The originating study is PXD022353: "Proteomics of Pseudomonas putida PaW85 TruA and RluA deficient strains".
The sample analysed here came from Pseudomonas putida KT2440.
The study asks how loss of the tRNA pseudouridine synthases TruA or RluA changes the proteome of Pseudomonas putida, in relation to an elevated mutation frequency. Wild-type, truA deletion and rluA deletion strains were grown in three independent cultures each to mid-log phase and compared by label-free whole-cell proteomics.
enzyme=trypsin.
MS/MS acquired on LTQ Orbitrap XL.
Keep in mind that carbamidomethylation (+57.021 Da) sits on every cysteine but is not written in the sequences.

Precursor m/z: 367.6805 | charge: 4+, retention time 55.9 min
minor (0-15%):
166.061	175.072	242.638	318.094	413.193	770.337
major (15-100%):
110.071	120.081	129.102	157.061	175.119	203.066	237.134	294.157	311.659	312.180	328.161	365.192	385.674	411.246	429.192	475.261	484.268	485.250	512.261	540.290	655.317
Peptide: VHGAFVSDDEVHR (99%)
PTMs: none
Precursor error: +1.8 ppm
Explained intensity: 78%
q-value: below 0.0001
Source protein: DNA translocase FtsK (ftsK, Q88FS8)
Location: 715-727
Observed mass: 1466.693 Da
Residues whose order the peaks leave open: V1-H2
Explained peaks: {"110.071": "H immonium", "120.081": "F immonium", "175.072": "internal SD-CO", "175.119": "y1", "203.066": "internal SD", "237.134": "b2", "294.157": "b3", "312.180": "y2", "318.094": "internal SDD", "328.161": "y5++", "365.192": "b4", "385.674": "y6++", "411.246": "y3", "413.193": "internal HGAF", "429.192": "y7++", "484.268": "a5", "512.261": "b5", "540.290": "y4", "655.317": "y5", "770.337": "y6"}